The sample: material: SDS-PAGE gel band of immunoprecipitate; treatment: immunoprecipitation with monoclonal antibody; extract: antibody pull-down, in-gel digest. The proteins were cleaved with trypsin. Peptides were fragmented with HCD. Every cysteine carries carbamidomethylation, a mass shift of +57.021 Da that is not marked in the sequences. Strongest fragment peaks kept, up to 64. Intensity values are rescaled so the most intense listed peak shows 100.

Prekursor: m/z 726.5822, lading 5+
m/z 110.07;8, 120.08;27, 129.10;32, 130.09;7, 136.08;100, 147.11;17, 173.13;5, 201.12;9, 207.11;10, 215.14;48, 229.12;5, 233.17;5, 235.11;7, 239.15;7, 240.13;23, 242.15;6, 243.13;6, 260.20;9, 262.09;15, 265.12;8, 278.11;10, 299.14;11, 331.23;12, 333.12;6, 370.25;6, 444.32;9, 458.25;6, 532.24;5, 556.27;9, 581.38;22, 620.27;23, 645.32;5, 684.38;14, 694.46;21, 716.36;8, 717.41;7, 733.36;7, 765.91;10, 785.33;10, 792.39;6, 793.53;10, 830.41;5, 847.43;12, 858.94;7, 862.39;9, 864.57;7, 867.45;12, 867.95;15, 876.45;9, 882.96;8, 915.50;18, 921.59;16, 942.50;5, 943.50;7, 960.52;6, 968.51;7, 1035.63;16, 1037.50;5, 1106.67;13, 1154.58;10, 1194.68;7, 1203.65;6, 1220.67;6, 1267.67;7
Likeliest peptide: QKLQYEGIFIKDSNSLAYYNM[+15.9949]ANGAVIHLALK
Est. probability: 99%
Elemental formula: C165H258N42O48S; Error: -0.4 ppm; Share of listed intensity explained: 70%; Backbone bonds with an ion: 20 of 31; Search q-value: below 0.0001; Species: Homo sapiens; Precursor neutral mass: 3627.875 Da; Order taken from the database: Q1-L3, Q4-G7, F9-I10, K11-S15, N20-M21
Peak identities: imm Y 136.08, y1-H2O 129.10, imm F 120.08, b2-NH3 240.13, y5 581.38, y6 694.46, y1 147.11, y9 921.59, y10 1035.63, int. NM[+15.9949] 262.09, b15-NH3++ 867.95, y13++ 684.38, y11 1106.67, b15-H2O++ 867.45, y3 331.23, b7 847.43, int. YN 278.11, y7 793.53, int. AY-CO 207.11, y14++ 765.91, y2 260.20, int. SL 201.12, y4 444.32, b15++ 876.45, y16++ 882.96, imm H 110.07, b2-H2O 239.15, int. AY 235.11, y8 864.57, b17++ 968.51, y1-NH3 130.09, b8-NH3 943.50, b10-NH3 1203.65, b8 960.52, b10 1220.67, b3 370.25, int. NM[+15.9949]A 333.12, int. LQ 242.15, int. SL-CO 173.13, b8-H2O 942.50, b7-NH3 830.41